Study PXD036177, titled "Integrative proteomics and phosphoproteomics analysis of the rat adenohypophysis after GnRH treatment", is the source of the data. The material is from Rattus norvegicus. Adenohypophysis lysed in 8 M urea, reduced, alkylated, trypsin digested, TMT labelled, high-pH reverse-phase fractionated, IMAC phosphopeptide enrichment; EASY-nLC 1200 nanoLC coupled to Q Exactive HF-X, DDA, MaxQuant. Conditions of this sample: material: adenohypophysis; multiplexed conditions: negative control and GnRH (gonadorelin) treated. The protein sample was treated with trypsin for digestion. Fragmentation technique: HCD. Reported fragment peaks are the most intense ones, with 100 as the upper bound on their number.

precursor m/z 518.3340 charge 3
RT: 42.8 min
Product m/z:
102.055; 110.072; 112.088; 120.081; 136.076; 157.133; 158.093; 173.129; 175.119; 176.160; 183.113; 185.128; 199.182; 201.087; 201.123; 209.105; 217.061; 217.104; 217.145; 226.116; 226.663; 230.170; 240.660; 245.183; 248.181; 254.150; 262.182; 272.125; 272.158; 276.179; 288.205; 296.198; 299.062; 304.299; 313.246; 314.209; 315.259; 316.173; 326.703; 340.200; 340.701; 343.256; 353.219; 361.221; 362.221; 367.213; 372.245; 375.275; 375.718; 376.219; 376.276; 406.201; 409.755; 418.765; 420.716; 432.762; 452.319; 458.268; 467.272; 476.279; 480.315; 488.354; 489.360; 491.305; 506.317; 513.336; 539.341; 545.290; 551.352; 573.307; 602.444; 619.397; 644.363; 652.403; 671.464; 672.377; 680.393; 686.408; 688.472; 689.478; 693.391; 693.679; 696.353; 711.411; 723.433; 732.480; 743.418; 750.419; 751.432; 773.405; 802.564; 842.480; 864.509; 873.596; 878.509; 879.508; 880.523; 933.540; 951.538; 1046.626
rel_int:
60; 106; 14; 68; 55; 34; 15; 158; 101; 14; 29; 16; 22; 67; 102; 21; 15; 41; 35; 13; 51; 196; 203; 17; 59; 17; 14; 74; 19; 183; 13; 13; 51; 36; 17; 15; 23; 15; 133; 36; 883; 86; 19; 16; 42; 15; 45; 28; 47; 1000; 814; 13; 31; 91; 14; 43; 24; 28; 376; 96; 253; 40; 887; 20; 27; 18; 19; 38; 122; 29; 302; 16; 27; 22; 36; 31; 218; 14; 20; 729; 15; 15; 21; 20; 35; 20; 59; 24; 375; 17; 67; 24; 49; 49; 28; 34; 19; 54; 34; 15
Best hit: [+229.1629]-LHAEAISLLK[+229.1629]
How sure: 0.99
Not ruled out: none in contention
Modifications: a TMT 6/10/11-plex tag on the N-terminus and a TMT 6/10/11-plex tag on K10
Theoretical neutral mass: 1551.9754 Da
Matched intensity: 81%
Bond coverage: 9 of 9
Order taken from the database: none
Ion assignments:
mz,ion
102.055,imm E
110.072,imm H
157.133,int AI-CO
173.129,int IS-CO
183.113,int IS-H2O
185.128,int AI
201.087,int AE
201.123,int IS
209.105,int HA
230.170,whole tag
240.660,b2^2
245.183,y2^2
272.125,int AEA
276.179,b3^2
296.198,int ISL-H2O
314.209,int ISL
315.259,a1
340.701,b4^2
343.256,b1
367.213,b5-H2O^2
376.219,b5^2
376.276,y1
432.762,b6^2
452.319,a2
467.272,b7-H2O^2
476.279,b7^2
480.315,b2
489.360,y2
551.352,b3
602.444,y3
652.403,a4
671.464,y4-H2O
680.393,b4
689.478,y4
723.433,a5
751.432,b5
802.564,y5
864.509,b6
873.596,y6
933.540,b7-H2O
951.538,b7
1046.626,b8-H2O